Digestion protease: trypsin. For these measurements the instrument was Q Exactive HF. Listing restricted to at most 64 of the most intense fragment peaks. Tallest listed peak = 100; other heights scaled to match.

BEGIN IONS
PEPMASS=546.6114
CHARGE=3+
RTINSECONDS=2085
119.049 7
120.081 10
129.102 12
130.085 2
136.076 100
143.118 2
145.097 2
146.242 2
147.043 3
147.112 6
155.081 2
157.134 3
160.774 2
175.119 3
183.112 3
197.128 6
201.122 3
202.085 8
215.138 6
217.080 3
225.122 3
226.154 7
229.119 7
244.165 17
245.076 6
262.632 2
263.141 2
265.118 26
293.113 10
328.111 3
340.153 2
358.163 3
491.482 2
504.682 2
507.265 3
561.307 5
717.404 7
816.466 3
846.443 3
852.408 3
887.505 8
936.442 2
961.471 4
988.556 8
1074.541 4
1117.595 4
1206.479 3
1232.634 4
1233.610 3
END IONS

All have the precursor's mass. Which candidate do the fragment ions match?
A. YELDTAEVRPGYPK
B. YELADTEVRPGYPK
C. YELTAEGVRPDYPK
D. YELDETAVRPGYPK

It's D: YELDETAVRPGYPK.

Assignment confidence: very high
Annotated peaks: Imm-Y 136.076, a2 265.118, y2 244.165, y1-H2O 129.102, b2 293.113, y8 887.505, y9 988.556, y6 717.404, LD internal 229.119, y2-H2O 226.154, y1 147.112, DE internal 245.076, y5 561.307, y10 1117.595, y11 1232.634, y7 816.466, DE-CO internal 217.080, LD-CO internal 201.122, ELD internal 358.163, PG internal 155.081, y1-NH3 130.085